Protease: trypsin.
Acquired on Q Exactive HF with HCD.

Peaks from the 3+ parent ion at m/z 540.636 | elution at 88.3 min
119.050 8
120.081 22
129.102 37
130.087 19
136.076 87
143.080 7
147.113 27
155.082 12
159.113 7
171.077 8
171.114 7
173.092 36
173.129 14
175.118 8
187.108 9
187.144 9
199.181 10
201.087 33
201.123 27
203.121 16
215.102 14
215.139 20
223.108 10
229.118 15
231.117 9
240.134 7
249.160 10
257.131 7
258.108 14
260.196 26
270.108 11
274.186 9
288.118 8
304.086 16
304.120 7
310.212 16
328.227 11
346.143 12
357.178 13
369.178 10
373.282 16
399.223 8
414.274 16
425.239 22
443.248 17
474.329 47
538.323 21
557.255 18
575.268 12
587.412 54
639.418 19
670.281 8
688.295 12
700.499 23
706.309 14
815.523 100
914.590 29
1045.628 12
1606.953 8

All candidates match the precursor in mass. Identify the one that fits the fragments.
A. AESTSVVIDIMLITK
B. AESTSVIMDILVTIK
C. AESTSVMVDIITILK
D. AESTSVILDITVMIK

C. Compare the matched b and y ions: 6 for A, 6 for B, 14 for C and 6 for D.

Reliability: 99%
Matched peaks:
m/z 129.102: y1-H2O+
m/z 130.087: y1-NH3+
m/z 147.113: y1+
m/z 159.113: int(SV-CO)
m/z 173.092: a2+
m/z 187.108: int(SV)
m/z 187.144: y3++
m/z 201.087: b2+
m/z 201.123: int(DI-CO)
m/z 203.121: int(VM-CO)
m/z 215.102: int(VD)
m/z 215.139: int(IT)
m/z 229.118: int(DI)
m/z 231.117: int(VM)
m/z 260.196: y2+
m/z 270.108: b3-H2O+
m/z 288.118: b3+
m/z 346.143: int(MVD)
m/z 373.282: y3+
m/z 443.248: int(DIIT)
m/z 474.329: y4+
m/z 557.255: b6-H2O+
m/z 575.268: b6+
m/z 587.412: y5+
m/z 688.295: b7-H2O+
m/z 700.499: y6+
m/z 706.309: b7+
m/z 815.523: y7+
m/z 914.590: y8+
m/z 1045.628: y9+